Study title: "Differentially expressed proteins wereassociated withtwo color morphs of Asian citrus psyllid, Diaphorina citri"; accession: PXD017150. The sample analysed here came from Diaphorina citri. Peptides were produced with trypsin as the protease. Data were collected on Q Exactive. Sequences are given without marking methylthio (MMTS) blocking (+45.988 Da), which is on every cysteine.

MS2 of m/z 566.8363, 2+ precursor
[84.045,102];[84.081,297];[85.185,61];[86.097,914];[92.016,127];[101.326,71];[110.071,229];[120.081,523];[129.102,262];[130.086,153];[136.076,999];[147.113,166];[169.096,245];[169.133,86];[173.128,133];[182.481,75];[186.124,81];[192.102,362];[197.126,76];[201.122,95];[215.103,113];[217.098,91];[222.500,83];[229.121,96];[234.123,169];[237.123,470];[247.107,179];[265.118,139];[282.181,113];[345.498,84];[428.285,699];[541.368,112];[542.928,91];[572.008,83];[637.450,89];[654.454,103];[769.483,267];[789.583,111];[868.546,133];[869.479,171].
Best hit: YTVDLIPALK 99%
PTMs: none
Molecular formula: C54H89N11O15
Mass error: +3.6 ppm
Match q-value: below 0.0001
Source protein: hydroxyacylglutathione hydrolase (LOC103512238, A0A3Q0J3M7)
Position in protein: 91-100
Measured neutral mass: 1131.658 Da
Residues the ladder does not order: Y1-T2, P7-L9
Fragment matches:
imm(K-NH3): 84.081
imm(L/I): 86.097
y1-H2O: 129.102
y1-NH3: 130.086
imm(Y): 136.076
y1: 147.113
PA internal: 169.096
TV-CO internal: 173.128
TV internal: 201.122
VD internal: 215.103
a2: 237.123
b2-H2O: 247.107
b2: 265.118
IPA internal: 282.181
y4: 428.285
y5: 541.368
y6: 654.454
y7: 769.483
y8: 868.546